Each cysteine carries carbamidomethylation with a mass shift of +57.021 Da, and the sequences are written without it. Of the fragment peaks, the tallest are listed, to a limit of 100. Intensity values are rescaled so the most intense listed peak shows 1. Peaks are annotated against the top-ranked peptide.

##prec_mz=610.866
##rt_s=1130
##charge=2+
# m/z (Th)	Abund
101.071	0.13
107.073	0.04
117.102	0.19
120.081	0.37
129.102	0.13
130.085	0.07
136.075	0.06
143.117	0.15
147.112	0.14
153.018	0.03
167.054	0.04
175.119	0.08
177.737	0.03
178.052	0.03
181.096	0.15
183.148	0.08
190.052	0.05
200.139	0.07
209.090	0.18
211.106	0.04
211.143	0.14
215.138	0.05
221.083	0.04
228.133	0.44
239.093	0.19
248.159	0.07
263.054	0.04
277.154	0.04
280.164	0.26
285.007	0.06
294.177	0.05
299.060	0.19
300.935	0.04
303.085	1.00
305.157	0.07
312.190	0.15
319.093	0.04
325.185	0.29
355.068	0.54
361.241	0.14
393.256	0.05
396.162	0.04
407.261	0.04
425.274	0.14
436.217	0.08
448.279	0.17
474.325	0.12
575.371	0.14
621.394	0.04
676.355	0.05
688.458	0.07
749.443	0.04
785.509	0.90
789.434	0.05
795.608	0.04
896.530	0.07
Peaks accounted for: 147.112: y1+; 248.159: y2+; 361.241: y3+; 474.325: y4+; 575.371: y5+; 688.458: y6+; 785.509: y7+; 393.256: y7++; 209.090: b2+; 436.217: b4+; 129.102: y1-H2O+; 130.085: y1-NH3+; 896.530: y8-NH3+; 448.279: y8-H2O++; 181.096: a2+; 280.164: a3+; 294.177: int PIT-H2O; 312.190: int PIT; 325.185: int PVQ; 425.274: int PITI; 101.071: Imm-Q
Interpretation: (-17.03)-QPVQPITILTK, 99%
Modifications: cyclisation to pyroglutamate on the N-terminus
Explained intensity: 44%
Bond coverage: 8 of 10
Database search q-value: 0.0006
Taxon: Dictyostelium discoideum
Measured neutral mass: 1219.717 Da

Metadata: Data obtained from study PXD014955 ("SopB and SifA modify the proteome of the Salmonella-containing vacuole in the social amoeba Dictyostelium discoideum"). The study's record names Dictyostelium discoideum and Salmonella enterica subsp. enterica serovar Typhimurium str. 14028S. The sample: fraction: gel slice 4. Proteolysis was carried out with trypsin. The spectra come from Q Exactive, and fragmentation was by HCD.